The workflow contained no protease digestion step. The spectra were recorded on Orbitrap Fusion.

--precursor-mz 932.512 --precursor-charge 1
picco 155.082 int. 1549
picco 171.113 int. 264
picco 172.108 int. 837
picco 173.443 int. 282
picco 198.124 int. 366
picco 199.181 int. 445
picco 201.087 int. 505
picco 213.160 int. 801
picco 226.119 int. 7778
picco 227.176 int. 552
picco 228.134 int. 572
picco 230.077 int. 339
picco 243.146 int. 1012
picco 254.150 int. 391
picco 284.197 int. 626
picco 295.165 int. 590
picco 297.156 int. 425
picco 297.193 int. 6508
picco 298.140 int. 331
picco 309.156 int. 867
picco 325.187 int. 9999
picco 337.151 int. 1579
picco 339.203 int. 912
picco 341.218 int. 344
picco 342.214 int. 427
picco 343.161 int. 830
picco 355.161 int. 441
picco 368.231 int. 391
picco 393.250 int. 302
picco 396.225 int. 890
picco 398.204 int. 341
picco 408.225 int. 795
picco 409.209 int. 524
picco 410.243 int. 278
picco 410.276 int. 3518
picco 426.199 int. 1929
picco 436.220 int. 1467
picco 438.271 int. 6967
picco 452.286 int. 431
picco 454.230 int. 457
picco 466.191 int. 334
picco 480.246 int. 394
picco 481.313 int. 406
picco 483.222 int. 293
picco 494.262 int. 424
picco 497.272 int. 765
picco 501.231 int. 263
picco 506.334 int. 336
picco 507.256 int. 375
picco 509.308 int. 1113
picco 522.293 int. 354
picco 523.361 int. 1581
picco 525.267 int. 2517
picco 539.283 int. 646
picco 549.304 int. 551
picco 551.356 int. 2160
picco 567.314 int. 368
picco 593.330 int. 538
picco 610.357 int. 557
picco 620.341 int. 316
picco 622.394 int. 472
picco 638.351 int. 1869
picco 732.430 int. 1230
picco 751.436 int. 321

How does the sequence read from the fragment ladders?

Precursor neutral mass is 931.505 Da (m/z 932.512, charge state 1+).

From the N-terminus, the b series, with one proton (1.007) as its origin:
b2 201.087: +200.080 = tentatively A + E, or C + P, order unknown
b3 298.140: +97.053 = P
b4 355.161: +57.021 = G
b5 426.199: +71.038 = A
b6 525.267: +99.068 = V
b7 638.351: +113.084 = L/I
b8 751.436: +113.085 = L/I
Step from the last b ion to MH+ less water: 163.07 = Y

Reading, N- to C-terminus: <gap 200.080>PGAVLLY (unresolved stretches are given as masses). Leu and Ile weigh the same, so both are written L.

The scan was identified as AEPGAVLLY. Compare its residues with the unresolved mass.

200.080 = AE (calculated 200.080)
Peptide mass: 931.501 Da (calculated).

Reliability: confident, 99%
Identified fragments:
- 295.17: y2
- 732.43: y7
- 201.09: b2
- 298.14: b3
- 355.16: b4
- 426.20: b5
- 525.27: b6
- 638.35: b7
- 751.44: b8
- 337.15: b4-H2O
- 507.26: b6-H2O
- 620.34: b7-H2O
- 398.20: a5
- 497.27: a6
- 610.36: a7